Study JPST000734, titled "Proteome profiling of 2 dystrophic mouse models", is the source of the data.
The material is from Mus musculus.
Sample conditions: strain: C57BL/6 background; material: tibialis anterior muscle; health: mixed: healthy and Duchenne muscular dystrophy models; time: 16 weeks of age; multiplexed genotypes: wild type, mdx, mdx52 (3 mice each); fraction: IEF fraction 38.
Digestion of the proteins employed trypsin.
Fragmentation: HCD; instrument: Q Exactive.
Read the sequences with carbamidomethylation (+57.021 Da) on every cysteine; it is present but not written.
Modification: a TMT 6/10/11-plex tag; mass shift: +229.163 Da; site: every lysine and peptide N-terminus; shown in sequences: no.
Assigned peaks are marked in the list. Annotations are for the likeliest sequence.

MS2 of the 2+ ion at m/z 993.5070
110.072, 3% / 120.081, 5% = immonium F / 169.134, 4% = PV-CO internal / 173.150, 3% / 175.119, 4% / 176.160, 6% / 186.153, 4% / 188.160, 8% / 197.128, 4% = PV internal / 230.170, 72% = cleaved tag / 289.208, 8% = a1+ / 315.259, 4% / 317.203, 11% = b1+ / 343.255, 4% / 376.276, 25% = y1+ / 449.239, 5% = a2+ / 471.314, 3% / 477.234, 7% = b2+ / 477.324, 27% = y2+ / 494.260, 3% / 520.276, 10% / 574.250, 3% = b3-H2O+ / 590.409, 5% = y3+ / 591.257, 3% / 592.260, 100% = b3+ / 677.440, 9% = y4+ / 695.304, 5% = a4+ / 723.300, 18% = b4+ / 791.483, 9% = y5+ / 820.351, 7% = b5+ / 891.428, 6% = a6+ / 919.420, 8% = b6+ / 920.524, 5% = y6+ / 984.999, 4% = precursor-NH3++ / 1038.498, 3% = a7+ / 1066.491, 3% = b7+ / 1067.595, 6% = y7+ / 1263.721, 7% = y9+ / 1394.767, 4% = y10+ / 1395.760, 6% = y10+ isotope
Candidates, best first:
#1 SCDMPVFENSITK - very high, 99%
Formula: C80[13C]8H142N18[15N]2O27S2 | Theoretical neutral mass: 1985.0004 Da | Precursor mass error: -0.5 ppm | Matched intensity: 87% | Bond coverage: 12 of 12 | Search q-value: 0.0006